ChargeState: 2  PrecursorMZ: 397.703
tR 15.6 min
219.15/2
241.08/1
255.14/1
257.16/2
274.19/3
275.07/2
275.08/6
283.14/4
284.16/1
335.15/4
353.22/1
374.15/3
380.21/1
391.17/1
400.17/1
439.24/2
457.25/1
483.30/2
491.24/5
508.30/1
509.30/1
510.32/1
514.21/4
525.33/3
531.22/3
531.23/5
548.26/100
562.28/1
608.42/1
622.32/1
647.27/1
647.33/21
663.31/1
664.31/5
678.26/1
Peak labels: 274.19 [y2] | 491.24 [y4] | 548.26 [y5] | 647.33 [y6] | 531.23 [y5-NH3] | 219.15 [a2] | 275.08 [internal GGC(cam)]
First choice: FVGGC(cam)VR (prob. 99%)
Modifications: carbamidomethylation on C5 | Chemical formula: C34H55N11O9S | Monoisotopic mass: 793.3905 Da | Bonds covered: 4 of 6 | Neutral mass: 793.391 Da

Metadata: This one is from Caulobacter vibrioides NA1000. Conditions of this sample: strain: NA1000; medium: PYE. enzyme=trypsin. Analysis was carried out on timsTOF Pro.